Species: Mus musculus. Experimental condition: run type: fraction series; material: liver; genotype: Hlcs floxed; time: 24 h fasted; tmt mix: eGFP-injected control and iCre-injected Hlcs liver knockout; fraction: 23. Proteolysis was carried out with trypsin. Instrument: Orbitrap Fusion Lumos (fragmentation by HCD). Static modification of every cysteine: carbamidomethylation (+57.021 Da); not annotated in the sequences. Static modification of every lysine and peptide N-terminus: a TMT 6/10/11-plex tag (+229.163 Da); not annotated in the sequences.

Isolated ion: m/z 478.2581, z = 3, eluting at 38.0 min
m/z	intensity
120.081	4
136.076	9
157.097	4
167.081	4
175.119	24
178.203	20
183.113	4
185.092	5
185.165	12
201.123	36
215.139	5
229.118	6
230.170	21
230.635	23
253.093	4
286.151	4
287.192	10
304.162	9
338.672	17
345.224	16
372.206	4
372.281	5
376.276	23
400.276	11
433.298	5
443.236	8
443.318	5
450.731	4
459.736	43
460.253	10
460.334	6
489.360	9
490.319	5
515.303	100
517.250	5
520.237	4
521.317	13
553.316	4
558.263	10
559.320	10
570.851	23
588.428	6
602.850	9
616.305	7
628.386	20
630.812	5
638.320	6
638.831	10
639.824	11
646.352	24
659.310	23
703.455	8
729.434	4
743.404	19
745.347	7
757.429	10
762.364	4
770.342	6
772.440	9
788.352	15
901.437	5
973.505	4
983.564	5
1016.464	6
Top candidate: GLDLETDRER
Confidence: 99%
Other candidates: nothing close
PTMs: only the fixed ones
Cleavages seen: 8 of 9
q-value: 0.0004
From protein: Putative helicase MOV-10 (Mov10, P23249)
Residues: 25-34
Taxon: Mus musculus
Measured neutral mass: 1431.752 Da
What each peak is: y1 +R 175.119 | y2 +E 304.162 | y3^2+ +R 230.635 | y5^2+ +TD 338.672 | y7^2+ +LE 459.736 | y8^2+ +D 517.250 | b1 +G 287.192 | b2 +L 400.276 | b3 +D 515.303 | b4 +L 628.386 | b5 +E 757.429 | b7 +TD 973.505 | y2-H2O 286.151 | y3-NH3 443.236 | y4-NH3 558.263 | y5-NH3 659.310 | y6-NH3 788.352 | y7-NH3 901.437 | y7-H2O^2+ 450.731 | y8-NH3 1016.464 | a2 372.281 | a5 729.434 | LD-CO internal 201.123 | LD internal 229.118 | cleaved tag 230.170